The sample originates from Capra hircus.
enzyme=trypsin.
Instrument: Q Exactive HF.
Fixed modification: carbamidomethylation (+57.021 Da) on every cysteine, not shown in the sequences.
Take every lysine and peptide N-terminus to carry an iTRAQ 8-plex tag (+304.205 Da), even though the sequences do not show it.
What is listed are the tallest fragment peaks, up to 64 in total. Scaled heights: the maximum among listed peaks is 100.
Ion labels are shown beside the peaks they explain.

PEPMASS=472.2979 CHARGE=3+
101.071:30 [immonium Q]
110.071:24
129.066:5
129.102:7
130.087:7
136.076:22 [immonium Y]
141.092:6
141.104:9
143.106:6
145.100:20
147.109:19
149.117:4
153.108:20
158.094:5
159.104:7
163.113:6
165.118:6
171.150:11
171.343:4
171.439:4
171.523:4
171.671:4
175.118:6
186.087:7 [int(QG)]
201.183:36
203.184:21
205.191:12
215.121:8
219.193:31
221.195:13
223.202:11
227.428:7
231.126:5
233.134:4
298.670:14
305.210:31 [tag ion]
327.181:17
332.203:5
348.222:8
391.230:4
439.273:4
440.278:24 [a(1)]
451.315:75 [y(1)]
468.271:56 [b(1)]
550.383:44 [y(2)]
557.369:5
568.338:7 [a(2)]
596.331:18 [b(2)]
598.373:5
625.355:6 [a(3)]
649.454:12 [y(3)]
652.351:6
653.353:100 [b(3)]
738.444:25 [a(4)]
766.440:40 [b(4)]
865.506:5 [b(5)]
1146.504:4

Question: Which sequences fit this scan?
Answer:
  YQGLVVK (prob. 99%)